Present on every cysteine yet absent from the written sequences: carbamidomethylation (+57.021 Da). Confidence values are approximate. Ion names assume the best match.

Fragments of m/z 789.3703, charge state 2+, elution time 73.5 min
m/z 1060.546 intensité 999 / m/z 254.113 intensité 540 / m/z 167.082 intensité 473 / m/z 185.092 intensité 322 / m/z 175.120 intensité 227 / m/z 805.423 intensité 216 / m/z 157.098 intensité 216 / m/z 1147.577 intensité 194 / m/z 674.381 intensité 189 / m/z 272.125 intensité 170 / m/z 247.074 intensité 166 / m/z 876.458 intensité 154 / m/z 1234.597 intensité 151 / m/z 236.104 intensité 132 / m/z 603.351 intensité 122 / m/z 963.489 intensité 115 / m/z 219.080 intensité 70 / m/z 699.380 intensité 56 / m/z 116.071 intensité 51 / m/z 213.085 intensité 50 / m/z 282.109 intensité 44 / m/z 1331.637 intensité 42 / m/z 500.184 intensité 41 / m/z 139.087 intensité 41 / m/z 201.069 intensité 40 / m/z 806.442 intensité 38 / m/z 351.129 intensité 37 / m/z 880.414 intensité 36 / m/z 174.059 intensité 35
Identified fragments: y1 +R = 175.120 | y5 = 603.351 | y6 +A = 674.381 | y7 +M = 805.423 | y8 +A = 876.458 | y9 +S = 963.489 | y10 +P = 1060.546 | y11 +S = 1147.577 | y12 +S = 1234.597 | b2 +MD = 247.074 | b5-H2O = 500.184 | a2 = 219.080 | internal PS-CO = 157.098 | internal PS-H2O = 167.082 | internal PS = 185.092 | internal DP = 213.085 | internal PSS-H2O = 254.113 | internal PSS = 272.125
Sequences that fit:
1. MDPSSPSAMASLVER [0.99]
Precursor mass error: +2.2 ppm
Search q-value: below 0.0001
Order taken from the database: M1-D2, S11-E14

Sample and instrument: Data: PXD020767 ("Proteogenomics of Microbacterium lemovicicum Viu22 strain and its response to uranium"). The sample was obtained from Microbacterium sp. LEw-1055. Experimental condition: strain: Viu22. The digesting enzyme was trypsin. Analysis was carried out on Q Exactive HF.